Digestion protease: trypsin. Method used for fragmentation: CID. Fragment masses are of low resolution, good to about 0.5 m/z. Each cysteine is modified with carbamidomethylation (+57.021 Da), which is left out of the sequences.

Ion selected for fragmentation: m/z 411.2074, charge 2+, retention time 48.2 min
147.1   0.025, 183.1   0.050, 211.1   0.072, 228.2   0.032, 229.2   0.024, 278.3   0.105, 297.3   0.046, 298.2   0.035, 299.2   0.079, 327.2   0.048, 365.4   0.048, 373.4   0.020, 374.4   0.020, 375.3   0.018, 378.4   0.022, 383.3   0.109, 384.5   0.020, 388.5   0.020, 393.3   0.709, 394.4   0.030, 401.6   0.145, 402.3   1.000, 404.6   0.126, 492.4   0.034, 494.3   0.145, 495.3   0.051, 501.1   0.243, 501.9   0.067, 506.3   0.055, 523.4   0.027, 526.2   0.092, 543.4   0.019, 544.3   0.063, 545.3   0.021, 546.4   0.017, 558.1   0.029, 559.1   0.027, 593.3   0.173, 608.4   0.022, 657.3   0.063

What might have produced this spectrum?
EVSLDMK - highly likely, 95%

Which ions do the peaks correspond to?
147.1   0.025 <y1>, 183.1   0.050 <?>, 211.1   0.072 <b2-18>, 228.2   0.032 <?>, 229.2   0.024 <b2>, 278.3   0.105 <y2>, 297.3   0.046 <y5^2+>, 298.2   0.035 <?>, 299.2   0.079 <?>, 327.2   0.048 <?>, 365.4   0.048 <?>, 373.4   0.020 <?>, 374.4   0.020 <?>, 375.3   0.018 <?>, 378.4   0.022 <?>, 383.3   0.109 <?>, 384.5   0.020 <?>, 388.5   0.020 <?>, 393.3   0.709 <y3>, 394.4   0.030 <y3 13C>, 401.6   0.145 <?>, 402.3   1.000 <p-18^2+>, 404.6   0.126 <?>, 492.4   0.034 <?>, 494.3   0.145 <?>, 495.3   0.051 <?>, 501.1   0.243 <?>, 501.9   0.067 <?>, 506.3   0.055 <y4>, 523.4   0.027 <?>, 526.2   0.092 <b5-18>, 543.4   0.019 <?>, 544.3   0.063 <b5>, 545.3   0.021 <b5 13C>, 546.4   0.017 <?>, 558.1   0.029 <?>, 559.1   0.027 <?>, 593.3   0.173 <y5>, 608.4   0.022 <?>, 657.3   0.063 <b6-18>

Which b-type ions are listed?
b2 and b5.

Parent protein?
GOLD domain-containing protein (CGI_10015076, K1QBY6), residues 87 to 93.

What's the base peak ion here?
m/z 402.3 is labelled p-18^2+, which refers to the whole peptide after loss of water.

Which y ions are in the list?
y1, y2, y3, y4 and y5.